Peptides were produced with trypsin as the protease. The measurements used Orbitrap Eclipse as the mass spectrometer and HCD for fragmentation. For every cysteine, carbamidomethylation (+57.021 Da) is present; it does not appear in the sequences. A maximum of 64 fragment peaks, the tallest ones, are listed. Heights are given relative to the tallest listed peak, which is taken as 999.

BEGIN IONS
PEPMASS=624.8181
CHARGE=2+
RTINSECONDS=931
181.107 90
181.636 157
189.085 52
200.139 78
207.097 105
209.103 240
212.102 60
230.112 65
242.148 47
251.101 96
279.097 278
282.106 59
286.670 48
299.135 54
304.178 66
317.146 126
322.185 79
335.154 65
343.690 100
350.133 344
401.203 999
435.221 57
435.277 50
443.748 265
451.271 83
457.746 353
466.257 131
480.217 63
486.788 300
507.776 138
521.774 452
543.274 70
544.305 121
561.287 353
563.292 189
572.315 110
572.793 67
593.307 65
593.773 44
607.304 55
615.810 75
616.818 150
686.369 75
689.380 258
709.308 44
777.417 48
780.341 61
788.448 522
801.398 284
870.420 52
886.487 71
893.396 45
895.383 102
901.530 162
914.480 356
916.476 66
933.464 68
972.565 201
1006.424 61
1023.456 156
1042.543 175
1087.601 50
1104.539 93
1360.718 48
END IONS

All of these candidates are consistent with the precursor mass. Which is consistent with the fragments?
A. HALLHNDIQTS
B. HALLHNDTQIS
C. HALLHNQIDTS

Option A, HALLHNDIQTS. Matched ions (b and y): 14 for A, 8 for B and 9 for C.

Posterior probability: 0.99
Peak annotations: 181.11 a2, 189.09 y2-H2O, 207.10 y2, 209.10 b2, 212.10 int QT-H2O, 230.11 int QT, 242.15 int IQ, 286.67 b5++, 304.18 b3-H2O, 317.15 y3-H2O, 322.19 b3, 335.15 y3, 343.69 b6++, 401.20 b7++, 435.28 b4, 457.75 b8++, 480.22 int LHND, 521.77 b9++, 563.29 b10-H2O++, 615.81 p-H2O++, 686.37 b6, 801.40 b7, 886.49 a8, 914.48 b8, 1042.54 b9